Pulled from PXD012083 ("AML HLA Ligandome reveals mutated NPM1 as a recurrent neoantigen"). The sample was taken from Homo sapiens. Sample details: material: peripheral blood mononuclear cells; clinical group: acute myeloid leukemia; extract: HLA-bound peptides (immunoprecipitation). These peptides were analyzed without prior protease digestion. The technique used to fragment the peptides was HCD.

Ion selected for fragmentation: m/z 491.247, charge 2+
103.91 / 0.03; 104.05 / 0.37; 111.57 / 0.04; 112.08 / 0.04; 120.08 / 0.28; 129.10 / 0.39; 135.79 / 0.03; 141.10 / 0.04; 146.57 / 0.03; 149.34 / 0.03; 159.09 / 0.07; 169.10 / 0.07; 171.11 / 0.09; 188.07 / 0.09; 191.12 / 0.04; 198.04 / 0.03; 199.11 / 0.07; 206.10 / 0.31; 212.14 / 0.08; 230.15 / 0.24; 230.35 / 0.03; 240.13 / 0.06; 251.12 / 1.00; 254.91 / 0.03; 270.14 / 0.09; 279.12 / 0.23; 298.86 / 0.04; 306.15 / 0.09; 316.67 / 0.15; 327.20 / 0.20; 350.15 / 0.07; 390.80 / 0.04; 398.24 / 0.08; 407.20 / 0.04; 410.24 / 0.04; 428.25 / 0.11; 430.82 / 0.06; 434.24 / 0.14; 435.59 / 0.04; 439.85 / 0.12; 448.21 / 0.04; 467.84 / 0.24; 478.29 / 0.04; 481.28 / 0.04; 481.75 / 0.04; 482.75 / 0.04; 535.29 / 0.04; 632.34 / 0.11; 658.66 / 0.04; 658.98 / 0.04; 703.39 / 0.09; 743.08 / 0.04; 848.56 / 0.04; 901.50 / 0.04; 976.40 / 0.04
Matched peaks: 306.15 = y2 | 434.24 = y3 | 535.29 = y4 | 632.34 = y5 | 316.67 = y5^2 | 703.39 = y6 | 279.12 = b2 | 350.15 = b3 | 251.12 = a2 | 141.10 = int AP-CO | 169.10 = int AP | 171.11 = int PT-CO | 199.11 = int PT | 212.14 = int TK-H2O | 230.15 = int TK | 270.14 = int APT | 327.20 = int PTK | 398.24 = int APTK | 428.25 = int PTKT | 104.05 = imm. M | 120.08 = imm. F | 159.09 = imm. W
First choice: MFAPTKTW (confidence 99%)
Matched intensity: 62% | Backbone bonds with an ion: 5 of 7 | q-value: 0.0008 | Precursor neutral mass: 980.479 Da | Order taken from the database: M1-F2, T7-W8